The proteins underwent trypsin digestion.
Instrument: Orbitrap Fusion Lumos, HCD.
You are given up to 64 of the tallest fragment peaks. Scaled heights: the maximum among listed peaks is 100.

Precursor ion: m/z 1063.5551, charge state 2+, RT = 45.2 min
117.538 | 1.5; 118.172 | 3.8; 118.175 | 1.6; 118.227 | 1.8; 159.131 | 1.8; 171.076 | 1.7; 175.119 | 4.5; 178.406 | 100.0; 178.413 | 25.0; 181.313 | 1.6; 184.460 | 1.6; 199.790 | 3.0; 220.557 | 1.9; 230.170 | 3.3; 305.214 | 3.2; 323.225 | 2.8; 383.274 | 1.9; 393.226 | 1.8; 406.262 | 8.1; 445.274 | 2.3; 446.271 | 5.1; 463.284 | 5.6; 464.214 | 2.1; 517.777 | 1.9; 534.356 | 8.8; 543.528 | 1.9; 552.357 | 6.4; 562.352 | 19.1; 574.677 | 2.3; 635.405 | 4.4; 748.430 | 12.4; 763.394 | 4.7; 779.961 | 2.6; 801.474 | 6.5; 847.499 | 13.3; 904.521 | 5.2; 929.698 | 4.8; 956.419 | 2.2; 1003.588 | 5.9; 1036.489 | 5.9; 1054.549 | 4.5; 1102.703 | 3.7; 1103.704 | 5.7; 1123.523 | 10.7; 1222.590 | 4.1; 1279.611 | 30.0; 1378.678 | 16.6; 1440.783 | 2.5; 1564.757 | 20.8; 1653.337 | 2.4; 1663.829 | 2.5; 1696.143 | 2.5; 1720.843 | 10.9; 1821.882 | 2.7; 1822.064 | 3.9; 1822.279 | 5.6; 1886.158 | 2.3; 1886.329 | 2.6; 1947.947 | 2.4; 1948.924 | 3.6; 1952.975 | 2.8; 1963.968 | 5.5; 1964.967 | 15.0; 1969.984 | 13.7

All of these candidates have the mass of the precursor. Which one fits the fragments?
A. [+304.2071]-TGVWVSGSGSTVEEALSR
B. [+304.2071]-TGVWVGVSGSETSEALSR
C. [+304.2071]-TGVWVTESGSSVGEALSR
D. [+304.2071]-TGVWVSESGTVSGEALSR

The peptide is [+304.2071]-TGVWVGVSGSETSEALSR (B).

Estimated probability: 99%
Explained peaks: y1 = 175.119, cleaved tag = 305.214, b1 = 406.262, b2-H2O = 445.274, y4 = 446.271, b2 = 463.284, a3 = 534.356, b3 = 562.352, b4 = 748.430, y7 = 763.394, b5 = 847.499, b6 = 904.521, b7 = 1003.588, y10 = 1036.489, prec-H2O^2 = 1054.549, y11 = 1123.523, y12 = 1222.590, y13 = 1279.611, y14 = 1378.678, y15 = 1564.757, y16 = 1663.829, y17 = 1720.843